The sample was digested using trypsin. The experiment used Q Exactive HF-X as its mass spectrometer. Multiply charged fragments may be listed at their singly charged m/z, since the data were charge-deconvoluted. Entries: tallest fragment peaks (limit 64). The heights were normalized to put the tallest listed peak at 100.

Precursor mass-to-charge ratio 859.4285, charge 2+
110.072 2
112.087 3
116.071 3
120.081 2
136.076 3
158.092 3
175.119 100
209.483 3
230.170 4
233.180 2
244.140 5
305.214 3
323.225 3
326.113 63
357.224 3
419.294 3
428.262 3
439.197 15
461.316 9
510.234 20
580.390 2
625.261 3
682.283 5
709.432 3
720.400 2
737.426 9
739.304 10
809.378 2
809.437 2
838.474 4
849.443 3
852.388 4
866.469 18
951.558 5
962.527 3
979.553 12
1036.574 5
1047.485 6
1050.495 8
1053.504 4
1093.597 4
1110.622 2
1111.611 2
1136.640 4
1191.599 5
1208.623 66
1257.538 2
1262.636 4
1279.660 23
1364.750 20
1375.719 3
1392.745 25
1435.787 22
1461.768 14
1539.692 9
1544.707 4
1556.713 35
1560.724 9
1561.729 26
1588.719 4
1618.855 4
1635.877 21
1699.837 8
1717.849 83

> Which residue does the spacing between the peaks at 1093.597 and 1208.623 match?
The gap comes to 115.026. The residue that fits is aspartate (D), residue mass 115.027.

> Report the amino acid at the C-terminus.
Arginine, R.

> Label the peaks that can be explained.
175.119 -> y1 +R; 326.113 -> y2 +C(triox); 439.197 -> y3 +L; 510.234 -> y4 +A; 625.261 -> y5 +D; 682.283 -> y6 +G; 739.304 -> y7 +G; 852.388 -> y8 +L; 1257.538 -> y11 +FEE; 461.316 -> b1 +(tmtpro)-R; 737.426 -> b3 +FE; 866.469 -> b4 +E; 979.553 -> b5 +L; 1036.574 -> b6 +G; 1093.597 -> b7 +G; 1208.623 -> b8 +D; 1279.660 -> b9 +A; 1392.745 -> b10 +L; 158.092 -> y1-NH3; 720.400 -> b3-NH3; 849.443 -> b4-NH3; 962.527 -> b5-NH3; 1191.599 -> b8-NH3; 1262.636 -> b9-NH3; 1375.719 -> b10-NH3; 580.390 -> a2; 709.432 -> a3; 838.474 -> a4; 951.558 -> a5; 1364.750 -> a10; 1717.849 -> precursor; 112.087 -> imm. R-NH3; 120.081 -> imm. F; 305.214 -> intact tag

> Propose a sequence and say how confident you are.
{"(tmtpro)-RFEELGGDALC(triox)R": "90%"}

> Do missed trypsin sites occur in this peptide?
1 missed: after R1.